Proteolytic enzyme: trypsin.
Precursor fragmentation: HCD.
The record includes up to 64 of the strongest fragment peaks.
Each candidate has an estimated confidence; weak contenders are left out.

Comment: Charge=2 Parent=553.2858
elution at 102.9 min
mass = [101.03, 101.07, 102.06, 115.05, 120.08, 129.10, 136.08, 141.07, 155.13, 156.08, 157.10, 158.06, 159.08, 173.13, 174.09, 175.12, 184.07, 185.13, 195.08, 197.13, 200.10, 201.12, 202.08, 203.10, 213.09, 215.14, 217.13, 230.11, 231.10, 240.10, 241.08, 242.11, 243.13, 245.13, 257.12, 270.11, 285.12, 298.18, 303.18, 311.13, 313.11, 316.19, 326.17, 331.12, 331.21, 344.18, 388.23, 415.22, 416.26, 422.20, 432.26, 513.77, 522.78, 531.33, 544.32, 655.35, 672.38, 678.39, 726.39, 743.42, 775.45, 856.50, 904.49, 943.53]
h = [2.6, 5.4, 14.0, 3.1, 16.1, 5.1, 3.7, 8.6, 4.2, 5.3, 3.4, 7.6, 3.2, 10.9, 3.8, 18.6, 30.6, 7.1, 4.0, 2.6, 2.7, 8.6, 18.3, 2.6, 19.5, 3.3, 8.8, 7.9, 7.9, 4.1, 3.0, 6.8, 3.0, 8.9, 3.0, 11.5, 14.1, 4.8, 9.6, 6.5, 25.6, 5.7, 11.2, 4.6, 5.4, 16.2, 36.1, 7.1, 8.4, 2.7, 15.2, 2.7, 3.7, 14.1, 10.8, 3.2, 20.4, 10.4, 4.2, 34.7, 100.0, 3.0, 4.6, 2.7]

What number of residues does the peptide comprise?
Its length is 10 residues.

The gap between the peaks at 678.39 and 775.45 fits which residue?
The match is proline (P): gap 97.06, residue mass 97.05.

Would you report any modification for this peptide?
Yes, namely carbamylation on the N-terminus.

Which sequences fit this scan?
[Carbamyl]-GTEPFVTGVR
Confidence: firm

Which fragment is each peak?
101.03,b1+
102.06,immonium E
120.08,immonium F
129.10,int(GV-CO)
141.07,int(TG-H2O)
157.10,int(GV)
159.08,int(TG)
173.13,int(VT-CO)
174.09,a2+
175.12,y1+
184.07,b2-H2O+
201.12,int(VT)
202.08,b2+
203.10,int(TE-CO)
213.09,int(TE-H2O)
217.13,int(PF-CO)
231.10,int(TE)
245.13,int(PF)
313.11,b3-H2O+
331.12,b3+
331.21,y3+
388.23,y7++
432.26,y4+
531.33,y5+
678.39,y6+
775.45,y7+
904.49,y8+